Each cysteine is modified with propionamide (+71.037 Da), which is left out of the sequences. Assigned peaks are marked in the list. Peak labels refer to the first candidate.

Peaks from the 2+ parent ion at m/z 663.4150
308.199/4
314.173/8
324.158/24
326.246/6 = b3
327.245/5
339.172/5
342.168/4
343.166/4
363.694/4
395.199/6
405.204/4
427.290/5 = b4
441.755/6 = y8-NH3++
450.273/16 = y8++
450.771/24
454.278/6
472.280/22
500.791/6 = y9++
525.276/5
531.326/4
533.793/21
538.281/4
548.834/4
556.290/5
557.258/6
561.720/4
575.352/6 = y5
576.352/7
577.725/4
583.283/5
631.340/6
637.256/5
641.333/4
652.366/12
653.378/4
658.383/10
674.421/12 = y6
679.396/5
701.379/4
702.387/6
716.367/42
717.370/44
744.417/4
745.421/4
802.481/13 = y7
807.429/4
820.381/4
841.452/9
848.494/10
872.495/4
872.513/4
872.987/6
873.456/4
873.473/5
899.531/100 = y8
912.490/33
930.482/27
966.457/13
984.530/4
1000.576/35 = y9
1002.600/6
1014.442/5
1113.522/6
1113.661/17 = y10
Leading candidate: VLITPQVSSLLR (secure)
Modifications: none
Molecular formula: C60H108N16O17
Theoretical neutral mass: 1324.8078 Da
Precursor error: +5.7 ppm
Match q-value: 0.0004
From protein: Glycogenin-2 (GYG2, O15488)
Measured neutral mass: 1324.815 Da
Cleavage: one end was not made by the enzyme

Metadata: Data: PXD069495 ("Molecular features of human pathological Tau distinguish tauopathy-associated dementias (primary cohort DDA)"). The sample under study is from Homo sapiens. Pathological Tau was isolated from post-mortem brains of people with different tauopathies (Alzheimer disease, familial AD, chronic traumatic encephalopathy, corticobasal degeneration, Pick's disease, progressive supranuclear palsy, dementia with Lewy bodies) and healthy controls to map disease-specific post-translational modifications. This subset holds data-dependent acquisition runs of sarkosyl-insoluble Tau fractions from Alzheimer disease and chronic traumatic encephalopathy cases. Experimental condition: material: cerebral cortex; clinical group: Alzheimer disease; extract: sarkosyl-insoluble fraction. The proteins underwent trypsin digestion. Which instrument? timsTOF Pro.